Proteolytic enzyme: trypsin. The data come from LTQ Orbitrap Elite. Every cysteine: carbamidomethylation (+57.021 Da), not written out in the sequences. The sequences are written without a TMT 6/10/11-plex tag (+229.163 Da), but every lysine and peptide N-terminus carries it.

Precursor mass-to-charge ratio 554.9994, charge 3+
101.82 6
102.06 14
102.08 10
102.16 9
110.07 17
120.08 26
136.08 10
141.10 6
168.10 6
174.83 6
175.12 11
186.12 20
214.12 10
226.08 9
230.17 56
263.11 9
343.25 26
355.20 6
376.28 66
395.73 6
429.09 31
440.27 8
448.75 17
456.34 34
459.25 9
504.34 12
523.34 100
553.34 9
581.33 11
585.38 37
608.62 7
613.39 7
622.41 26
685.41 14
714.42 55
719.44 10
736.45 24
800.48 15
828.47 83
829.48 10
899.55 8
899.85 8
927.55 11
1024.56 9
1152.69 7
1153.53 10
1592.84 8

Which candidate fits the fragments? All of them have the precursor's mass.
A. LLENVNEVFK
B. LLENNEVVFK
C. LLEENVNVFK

Answer C: LLEENVNVFK. b and y ions matched in the spectrum: 6 for A, 6 for B and 9 for C.

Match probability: 0.99
Explained peaks:
  376.28 y1+
  523.34 y2+
  622.41 y3+
  736.45 y4+
  343.25 b1+
  456.34 b2+
  585.38 b3+
  714.42 b4+
  828.47 b5+
  186.12 int NV-CO
  214.12 int NV
  102.06 Imm-E
  120.08 Imm-F
  230.17 intact tag